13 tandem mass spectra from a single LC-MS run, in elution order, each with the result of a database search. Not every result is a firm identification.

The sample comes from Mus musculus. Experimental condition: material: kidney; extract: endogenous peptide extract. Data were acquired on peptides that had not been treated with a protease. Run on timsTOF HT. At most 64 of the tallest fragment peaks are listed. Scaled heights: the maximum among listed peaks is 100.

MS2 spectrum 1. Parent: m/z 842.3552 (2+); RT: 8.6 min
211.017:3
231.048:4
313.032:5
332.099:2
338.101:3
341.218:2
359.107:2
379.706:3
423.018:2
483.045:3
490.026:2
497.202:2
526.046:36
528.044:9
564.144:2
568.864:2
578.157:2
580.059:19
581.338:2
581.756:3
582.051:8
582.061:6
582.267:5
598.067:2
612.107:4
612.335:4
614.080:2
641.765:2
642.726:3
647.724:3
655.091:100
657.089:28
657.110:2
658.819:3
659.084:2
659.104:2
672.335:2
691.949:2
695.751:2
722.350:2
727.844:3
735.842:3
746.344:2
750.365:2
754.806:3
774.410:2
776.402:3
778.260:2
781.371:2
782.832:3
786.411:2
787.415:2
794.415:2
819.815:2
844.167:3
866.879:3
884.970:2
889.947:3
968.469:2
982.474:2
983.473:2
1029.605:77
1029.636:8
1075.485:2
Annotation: nothing assigned
Call: unidentified

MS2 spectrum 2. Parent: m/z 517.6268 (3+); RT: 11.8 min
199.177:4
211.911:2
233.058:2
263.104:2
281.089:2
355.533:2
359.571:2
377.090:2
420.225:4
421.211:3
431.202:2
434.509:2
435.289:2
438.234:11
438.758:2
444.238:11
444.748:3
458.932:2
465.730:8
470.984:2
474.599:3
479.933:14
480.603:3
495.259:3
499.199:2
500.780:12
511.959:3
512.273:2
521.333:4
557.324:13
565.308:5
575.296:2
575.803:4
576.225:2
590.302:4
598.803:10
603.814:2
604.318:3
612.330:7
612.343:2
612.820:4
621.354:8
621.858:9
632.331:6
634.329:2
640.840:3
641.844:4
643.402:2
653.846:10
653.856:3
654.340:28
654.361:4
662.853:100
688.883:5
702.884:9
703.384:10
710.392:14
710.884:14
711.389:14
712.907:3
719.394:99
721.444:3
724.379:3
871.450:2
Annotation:
438.234	y(3) +QYK
512.273	y(8)(2+)
612.330	y(10)(2+) +SL
662.853	y(11)(2+) +T
719.394	y(12)(2+) +L
479.933	y(12)(3+)
557.324	b(10)(2+)
621.354	b(11)(2+) +Q
702.884	b(12)(2+) +Y
420.225	y(3)-H2O
421.211	y(3)-NH3
603.814	y(10)-NH3(2+)
653.846	y(11)-H2O(2+)
654.340	y(11)-NH3(2+)
710.392	y(12)-H2O(2+)
710.884	y(12)-NH3(2+)
612.343	b(11)-H2O(2+)
604.318	y(10)-NH3(2+)+i
621.858	b(11)(2+)+i
703.384	b(12)(2+)+i
711.389	y(12)-NH3(2+)+i
Call: ILTSLGRRTDQYK, 98%
Chemical formula: C67H115N21O21
Bonds covered: 7 of 12
From protein: Beta-defensin 1 (Defb1, P56386)
Organism: Mus musculus

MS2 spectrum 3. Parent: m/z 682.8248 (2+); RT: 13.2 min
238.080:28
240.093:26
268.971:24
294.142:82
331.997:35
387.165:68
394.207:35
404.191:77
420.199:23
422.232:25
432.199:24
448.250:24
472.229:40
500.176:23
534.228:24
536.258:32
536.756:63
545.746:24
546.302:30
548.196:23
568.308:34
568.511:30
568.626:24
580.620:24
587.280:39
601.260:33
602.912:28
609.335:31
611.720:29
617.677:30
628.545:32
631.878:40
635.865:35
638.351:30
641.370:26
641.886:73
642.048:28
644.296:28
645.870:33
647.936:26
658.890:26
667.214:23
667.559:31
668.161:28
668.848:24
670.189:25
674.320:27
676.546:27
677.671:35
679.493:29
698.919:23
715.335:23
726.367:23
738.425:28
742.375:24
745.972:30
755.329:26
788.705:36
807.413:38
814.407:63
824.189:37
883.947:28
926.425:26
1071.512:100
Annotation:
294.142	y(2) +FQ
387.165	b(4)
644.296	b(6) +KE
715.335	b(7) +A
814.407	b(8) +V
472.229	b(9)(2+) +E
1071.512	b(10) +Q
536.258	b(10)(2+)
404.191	y(3)-H2O
534.228	y(4)-NH3
926.425	b(9)-NH3
674.320	parent-NH3(2+)
Call: SNNAKEAVEQFQ, 85%; else other, 15%
Chemical formula: C57H89N17O22
Bonds covered: 6 of 11
From protein: Apolipoprotein A-IV (Apoa4, P06728)
Organism: Mus musculus

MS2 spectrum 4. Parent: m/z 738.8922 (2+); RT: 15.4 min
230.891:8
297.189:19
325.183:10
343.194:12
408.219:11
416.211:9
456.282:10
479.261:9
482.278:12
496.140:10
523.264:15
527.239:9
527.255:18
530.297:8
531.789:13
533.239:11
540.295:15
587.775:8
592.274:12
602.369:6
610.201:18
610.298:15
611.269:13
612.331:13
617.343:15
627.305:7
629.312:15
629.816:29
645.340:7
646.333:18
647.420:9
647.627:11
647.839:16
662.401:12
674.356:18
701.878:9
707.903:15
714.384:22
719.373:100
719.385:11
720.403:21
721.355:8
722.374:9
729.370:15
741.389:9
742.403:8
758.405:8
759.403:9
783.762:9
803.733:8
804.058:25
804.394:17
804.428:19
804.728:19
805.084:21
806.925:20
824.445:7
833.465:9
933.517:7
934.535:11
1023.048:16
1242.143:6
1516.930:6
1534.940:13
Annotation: nothing assigned
Call: unassigned

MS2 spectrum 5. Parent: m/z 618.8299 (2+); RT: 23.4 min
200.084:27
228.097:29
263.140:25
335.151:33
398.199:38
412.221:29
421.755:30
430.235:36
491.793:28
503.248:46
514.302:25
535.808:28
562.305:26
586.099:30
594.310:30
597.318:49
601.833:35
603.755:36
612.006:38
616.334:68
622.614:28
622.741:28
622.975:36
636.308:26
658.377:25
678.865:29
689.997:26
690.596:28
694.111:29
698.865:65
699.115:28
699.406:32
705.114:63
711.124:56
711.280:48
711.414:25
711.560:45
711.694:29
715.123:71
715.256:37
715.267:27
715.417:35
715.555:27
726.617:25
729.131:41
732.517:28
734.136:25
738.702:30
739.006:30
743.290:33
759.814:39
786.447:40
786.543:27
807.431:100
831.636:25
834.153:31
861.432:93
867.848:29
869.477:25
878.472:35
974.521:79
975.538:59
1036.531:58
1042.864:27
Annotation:
263.140	y(2) +LM
807.431	y(7)
878.472	y(8) +A
1036.531	y(10) +SA
430.235	b(5)
861.432	b(9)
974.521	b(10) +L
616.334	y(5)-NH3
412.221	b(5)-H2O
Call: LSSAASSKELLM, 90%
Chemical formula: C52H93N13O19S
Bonds covered: 5 of 11
From protein: Elongation factor Ts, mitochondrial (Tsfm, Q9CZR8)
Organism: Mus musculus

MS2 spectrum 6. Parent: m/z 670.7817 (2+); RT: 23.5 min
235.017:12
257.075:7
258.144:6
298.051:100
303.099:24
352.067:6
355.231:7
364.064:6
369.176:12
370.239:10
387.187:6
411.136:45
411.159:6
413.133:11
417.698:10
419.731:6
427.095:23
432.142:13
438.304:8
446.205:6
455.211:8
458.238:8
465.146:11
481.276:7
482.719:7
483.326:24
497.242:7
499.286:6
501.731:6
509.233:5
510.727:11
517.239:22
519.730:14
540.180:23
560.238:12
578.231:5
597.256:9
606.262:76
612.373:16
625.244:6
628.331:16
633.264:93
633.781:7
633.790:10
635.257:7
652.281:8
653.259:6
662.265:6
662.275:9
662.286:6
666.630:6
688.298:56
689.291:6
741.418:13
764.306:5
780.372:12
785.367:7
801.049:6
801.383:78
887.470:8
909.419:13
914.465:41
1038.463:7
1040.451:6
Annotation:
652.281	y(5)
909.419	y(7) +KE
455.211	y(7)(2+)
1038.463	y(8) +E
519.730	y(8)(2+)
303.099	b(2) +[Acetyl]-EM
432.142	b(3) +E
560.238	b(4) +K
689.291	b(5) +E
446.205	y(7)-H2O(2+)
510.727	y(8)-H2O(2+)
662.265	parent-NH3(2+)
Call: [Acetyl]-EMEKEFEEID, 25%; else other, 75%

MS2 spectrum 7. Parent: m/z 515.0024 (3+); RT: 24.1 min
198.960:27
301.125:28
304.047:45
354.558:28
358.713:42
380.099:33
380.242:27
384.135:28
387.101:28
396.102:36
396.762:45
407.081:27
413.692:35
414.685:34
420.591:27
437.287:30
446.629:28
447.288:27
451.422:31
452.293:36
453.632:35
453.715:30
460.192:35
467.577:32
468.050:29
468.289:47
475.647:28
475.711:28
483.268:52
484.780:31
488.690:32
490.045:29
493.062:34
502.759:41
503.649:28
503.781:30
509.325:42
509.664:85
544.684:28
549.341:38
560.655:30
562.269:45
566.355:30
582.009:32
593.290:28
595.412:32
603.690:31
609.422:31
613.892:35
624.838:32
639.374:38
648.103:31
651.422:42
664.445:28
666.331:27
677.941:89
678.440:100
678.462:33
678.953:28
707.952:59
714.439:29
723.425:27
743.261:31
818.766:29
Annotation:
723.425	y(6)
707.952	y(12)(2+)
677.941	b(11)(2+)
509.325	parent-NH3(3+)
678.440	b(11)(2+)+i
Call: KLIRVPLQRIHLG, 90%
Chemical formula: C71H127N23O15
Bonds covered: 3 of 12
From protein: Napsin-A (Napsa, O09043)
Organism: Mus musculus

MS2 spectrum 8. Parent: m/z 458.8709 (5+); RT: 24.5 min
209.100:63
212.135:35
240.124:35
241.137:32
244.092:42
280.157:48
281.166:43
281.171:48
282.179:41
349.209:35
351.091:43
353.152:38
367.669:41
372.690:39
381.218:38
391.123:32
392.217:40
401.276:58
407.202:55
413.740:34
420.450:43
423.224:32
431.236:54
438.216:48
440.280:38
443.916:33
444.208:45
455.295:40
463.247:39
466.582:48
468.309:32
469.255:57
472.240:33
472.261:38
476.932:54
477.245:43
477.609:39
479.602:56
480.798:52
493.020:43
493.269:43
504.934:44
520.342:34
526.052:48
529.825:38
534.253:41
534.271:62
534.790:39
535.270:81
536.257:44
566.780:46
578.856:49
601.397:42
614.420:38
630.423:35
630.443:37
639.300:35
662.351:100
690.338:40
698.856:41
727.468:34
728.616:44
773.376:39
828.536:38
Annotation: nothing assigned
Call: none found

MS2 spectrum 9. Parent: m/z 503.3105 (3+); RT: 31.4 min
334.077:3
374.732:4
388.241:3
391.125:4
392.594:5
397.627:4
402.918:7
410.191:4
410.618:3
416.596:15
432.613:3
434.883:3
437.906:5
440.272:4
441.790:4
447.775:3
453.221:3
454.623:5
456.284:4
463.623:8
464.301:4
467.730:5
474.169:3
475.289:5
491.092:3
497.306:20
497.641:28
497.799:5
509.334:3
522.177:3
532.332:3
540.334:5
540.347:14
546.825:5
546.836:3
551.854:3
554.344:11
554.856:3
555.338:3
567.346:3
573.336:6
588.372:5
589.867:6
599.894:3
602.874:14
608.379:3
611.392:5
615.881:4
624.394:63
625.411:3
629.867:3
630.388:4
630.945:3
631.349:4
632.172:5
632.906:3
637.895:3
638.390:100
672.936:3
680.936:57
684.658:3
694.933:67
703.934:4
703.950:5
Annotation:
611.392	y(11)(2+)
497.799	b(8)(2+)
554.344	b(9)(2+) +L
602.874	b(10)(2+) +P
638.390	b(11)(2+) +A
694.933	b(12)(2+) +L
497.306	parent-H2O(3+)
497.641	parent-H2O(3+)+i
Call: [Acetyl]-MLARRKPVLPALT, 85%; else other, 15%
Chemical formula: C68H122N20O16S
Bonds covered: 6 of 12
From protein: Dual specificity mitogen-activated protein kinase kinase 2 (Map2k2, Q63932)
Organism: Mus musculus

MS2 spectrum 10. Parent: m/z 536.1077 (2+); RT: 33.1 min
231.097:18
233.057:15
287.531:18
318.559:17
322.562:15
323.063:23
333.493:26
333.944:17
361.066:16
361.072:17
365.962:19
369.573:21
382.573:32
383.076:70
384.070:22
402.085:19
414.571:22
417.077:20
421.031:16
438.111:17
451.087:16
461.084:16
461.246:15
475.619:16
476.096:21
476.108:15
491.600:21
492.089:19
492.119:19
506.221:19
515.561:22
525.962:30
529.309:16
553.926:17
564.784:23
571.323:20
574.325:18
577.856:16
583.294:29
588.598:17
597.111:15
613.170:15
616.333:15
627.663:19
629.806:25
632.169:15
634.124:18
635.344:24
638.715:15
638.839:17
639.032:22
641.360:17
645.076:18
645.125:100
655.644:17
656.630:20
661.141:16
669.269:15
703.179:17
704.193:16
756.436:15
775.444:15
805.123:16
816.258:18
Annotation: nothing assigned
Call: no peptide assigned

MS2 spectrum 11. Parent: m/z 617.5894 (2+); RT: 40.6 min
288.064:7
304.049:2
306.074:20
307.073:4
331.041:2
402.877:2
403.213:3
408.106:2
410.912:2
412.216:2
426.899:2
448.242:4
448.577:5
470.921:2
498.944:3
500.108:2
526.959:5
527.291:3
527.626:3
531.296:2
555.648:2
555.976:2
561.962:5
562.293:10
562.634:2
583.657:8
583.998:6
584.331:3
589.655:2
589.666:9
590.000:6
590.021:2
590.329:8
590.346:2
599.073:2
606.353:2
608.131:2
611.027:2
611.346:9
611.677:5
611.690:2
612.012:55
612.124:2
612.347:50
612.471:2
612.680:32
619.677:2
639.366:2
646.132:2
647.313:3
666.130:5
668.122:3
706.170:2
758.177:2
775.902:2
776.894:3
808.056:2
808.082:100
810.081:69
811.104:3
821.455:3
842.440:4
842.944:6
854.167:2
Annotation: nothing assigned
Call: unassigned

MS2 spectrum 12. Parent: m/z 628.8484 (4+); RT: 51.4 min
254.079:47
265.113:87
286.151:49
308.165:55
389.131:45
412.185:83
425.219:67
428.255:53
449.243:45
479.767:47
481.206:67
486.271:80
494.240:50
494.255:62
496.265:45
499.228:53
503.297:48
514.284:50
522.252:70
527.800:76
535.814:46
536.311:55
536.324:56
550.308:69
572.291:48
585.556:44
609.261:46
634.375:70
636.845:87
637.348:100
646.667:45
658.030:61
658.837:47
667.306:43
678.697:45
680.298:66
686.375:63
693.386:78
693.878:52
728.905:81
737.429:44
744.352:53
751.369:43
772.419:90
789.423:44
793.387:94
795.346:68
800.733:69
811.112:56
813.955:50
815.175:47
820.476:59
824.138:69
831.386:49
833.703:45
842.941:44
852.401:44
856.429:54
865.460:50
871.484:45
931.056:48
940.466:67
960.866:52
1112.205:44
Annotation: nothing assigned
Call: unknown

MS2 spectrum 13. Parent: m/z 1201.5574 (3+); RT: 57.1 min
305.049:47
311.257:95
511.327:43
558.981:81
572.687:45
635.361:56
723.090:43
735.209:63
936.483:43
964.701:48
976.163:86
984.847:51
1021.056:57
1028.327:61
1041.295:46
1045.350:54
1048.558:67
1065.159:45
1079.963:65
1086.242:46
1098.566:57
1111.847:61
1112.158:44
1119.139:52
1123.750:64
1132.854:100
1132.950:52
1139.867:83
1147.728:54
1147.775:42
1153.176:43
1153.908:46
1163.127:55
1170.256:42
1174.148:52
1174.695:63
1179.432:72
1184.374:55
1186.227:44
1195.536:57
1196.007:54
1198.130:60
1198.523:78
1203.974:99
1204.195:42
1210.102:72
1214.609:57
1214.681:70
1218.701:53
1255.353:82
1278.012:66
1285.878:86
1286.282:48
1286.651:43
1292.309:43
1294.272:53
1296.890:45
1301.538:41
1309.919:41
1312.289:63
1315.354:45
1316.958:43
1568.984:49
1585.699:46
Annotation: nothing assigned
Call: none found